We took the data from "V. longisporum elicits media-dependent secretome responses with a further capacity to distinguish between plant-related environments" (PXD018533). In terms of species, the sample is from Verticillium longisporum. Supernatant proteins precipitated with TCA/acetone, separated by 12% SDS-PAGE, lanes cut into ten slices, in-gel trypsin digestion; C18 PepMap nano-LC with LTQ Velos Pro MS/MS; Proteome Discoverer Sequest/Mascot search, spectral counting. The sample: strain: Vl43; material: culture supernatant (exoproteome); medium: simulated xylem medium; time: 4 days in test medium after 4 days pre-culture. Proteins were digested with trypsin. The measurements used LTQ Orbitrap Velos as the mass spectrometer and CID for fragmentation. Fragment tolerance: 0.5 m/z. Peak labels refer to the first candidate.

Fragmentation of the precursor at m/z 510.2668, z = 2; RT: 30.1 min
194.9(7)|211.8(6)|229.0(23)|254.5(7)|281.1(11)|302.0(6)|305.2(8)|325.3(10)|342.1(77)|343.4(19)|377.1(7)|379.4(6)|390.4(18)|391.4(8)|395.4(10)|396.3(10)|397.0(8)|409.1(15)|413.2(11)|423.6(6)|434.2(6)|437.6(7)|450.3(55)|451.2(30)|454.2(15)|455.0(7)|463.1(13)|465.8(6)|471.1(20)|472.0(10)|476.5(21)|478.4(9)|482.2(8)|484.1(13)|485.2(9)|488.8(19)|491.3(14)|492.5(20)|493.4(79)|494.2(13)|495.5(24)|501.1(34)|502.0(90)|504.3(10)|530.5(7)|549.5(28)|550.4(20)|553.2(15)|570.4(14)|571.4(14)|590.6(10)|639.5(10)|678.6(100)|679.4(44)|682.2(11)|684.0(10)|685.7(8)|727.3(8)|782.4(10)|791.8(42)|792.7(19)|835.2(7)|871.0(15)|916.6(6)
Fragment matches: 229.0: b2, 325.3: b3-NH3, 342.1: b3, 450.3: y3, 454.2: b4-NH3, 471.1: b4, 501.1: prec-H2O(2+), 570.4: b5, 678.6: y5, 679.4: y5+i, 791.8: y6, 792.7: y6+i
Interpretation: NNLEVFQR (near certain)
Formula: C44H70N14O14
Precursor mass error: -0.5 ppm
Intensity explained: 38%
Bonds covered: 4 of 7
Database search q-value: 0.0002
Precursor neutral mass: 1018.519 Da
Order taken from the database: F6-R8